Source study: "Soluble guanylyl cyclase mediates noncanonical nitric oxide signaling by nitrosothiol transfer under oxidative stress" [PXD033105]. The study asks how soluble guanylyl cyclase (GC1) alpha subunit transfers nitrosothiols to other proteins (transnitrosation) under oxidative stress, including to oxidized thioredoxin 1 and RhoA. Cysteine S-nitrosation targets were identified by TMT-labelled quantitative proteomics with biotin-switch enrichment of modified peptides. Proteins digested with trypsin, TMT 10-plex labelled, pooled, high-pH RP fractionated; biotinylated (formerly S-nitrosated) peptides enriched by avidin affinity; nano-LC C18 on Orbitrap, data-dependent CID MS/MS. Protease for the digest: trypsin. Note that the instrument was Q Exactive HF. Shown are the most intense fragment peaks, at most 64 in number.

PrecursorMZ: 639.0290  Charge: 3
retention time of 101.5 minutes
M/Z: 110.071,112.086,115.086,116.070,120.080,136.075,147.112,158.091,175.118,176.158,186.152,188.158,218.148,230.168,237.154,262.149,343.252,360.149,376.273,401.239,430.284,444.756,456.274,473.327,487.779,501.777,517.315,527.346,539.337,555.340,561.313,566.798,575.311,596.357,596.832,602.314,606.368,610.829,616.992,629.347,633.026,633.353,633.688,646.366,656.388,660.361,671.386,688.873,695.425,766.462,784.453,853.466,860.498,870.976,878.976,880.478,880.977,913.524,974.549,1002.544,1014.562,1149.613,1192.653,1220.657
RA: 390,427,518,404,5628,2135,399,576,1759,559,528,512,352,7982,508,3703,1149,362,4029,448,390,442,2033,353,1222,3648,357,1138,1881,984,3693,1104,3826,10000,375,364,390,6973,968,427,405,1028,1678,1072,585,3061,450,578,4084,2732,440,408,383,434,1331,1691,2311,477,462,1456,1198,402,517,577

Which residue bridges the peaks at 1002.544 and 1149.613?
The observed gap, 147.069, agrees with the residue mass of phenylalanine (F), 147.068.

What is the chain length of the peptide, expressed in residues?
The peptide is 13 residues long.

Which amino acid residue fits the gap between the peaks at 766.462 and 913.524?
Observed 147.062, residue mass 147.068, matched to phenylalanine (F).

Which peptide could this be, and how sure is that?
1. [TMT6plex]-SRVTQSNFAVGYK[TMT6plex] | 0.99

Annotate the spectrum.
112.086: imm. R-NH3, 120.080: imm. F, 136.075: imm. Y, 230.168: tag ion, 237.154: b2++, 376.273: y1+, 401.239: b5++, 444.756: b6++, 456.274: b2-NH3+, 501.777: b7++, 539.337: y2+, 555.340: b3-NH3+, 566.798: b8-NH3++, 575.311: b8++, 596.357: y3+, 602.314: b9-NH3++, 610.829: b9++, 633.026: parent-H2O+++, 633.353: parent-NH3+++, 633.688: parent-NH3+++ 13C, 656.388: b4-NH3+, 660.361: b10++, 688.873: b11++, 695.425: y4+, 766.462: y5+, 784.453: b5-NH3+, 913.524: y6+, 974.549: a7+, 1002.544: b7+, 1149.613: b8+, 1192.653: a9+, 1220.657: b9+

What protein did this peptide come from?
Non-selective voltage-gated ion channel VDAC1 (Vdac1, Q60932, Mus musculus), residues 175 to 187 (other genes whose proteins hold it: 1).

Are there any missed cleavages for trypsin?
1 altogether: after R2.